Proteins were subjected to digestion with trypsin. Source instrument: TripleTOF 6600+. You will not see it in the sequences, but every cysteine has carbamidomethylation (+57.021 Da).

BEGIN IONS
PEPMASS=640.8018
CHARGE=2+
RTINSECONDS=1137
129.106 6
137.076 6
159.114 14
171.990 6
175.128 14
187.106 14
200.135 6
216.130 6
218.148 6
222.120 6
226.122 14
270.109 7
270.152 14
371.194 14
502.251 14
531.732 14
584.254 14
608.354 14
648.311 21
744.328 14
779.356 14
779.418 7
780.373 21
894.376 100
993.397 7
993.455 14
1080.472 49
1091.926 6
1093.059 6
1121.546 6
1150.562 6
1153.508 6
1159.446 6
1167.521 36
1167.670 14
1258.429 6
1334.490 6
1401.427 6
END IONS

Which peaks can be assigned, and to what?
y5 (648.31) | y6 +M (779.36) | y7 +D (894.38) | y8 +V (993.46) | y9 +S (1080.47) | y10 +S (1167.52) | y10++ (584.25) | b5 (502.25) | y9-H2O++ (531.73) | internal SV-CO (159.11) | internal SV (187.11)

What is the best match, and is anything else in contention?
LSSVDMCELAR
Certainty: secure, 99%
Also possible: none